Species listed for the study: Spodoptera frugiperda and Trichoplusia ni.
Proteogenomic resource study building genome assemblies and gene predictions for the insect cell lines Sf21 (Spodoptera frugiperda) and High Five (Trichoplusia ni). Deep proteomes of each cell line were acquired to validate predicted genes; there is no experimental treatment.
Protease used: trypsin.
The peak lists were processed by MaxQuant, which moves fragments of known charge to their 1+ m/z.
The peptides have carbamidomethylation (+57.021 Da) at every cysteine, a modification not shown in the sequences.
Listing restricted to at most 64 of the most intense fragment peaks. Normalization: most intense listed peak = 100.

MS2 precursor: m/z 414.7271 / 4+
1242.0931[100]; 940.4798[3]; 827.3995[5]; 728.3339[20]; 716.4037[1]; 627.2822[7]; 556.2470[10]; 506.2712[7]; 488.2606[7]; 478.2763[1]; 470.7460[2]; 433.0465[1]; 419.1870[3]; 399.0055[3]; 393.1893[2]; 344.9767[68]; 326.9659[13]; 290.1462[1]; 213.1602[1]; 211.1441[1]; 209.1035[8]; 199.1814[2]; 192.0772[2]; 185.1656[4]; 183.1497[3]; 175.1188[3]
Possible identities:
- AHPSLPLLVTAHEDR 99%
PTMs: none
Precursor mass error: +0.1 ppm
Cleavages seen: 11 of 14
From protein: Striatin-3 (LOC113497250, A0A7E5VW16)
Ions assigned:
1242.0931[100] = n/a; 940.4798[3] = y8; 827.3995[5] = y7; 728.3339[20] = y6; 716.4037[1] = b7; 627.2822[7] = y5; 556.2470[10] = y4; 506.2712[7] = b5; 488.2606[7] = b5-H2O; 478.2763[1] = a5; 470.7460[2] = y8++; 433.0465[1] = n/a; 419.1870[3] = y3; 399.0055[3] = n/a; 393.1893[2] = b4; 344.9767[68] = n/a; 326.9659[13] = n/a; 290.1462[1] = y2; 213.1602[1] = n/a; 211.1441[1] = n/a; 209.1035[8] = b2; 199.1814[2] = n/a; 192.0772[2] = n/a; 185.1656[4] = n/a; 183.1497[3] = n/a; 175.1188[3] = y1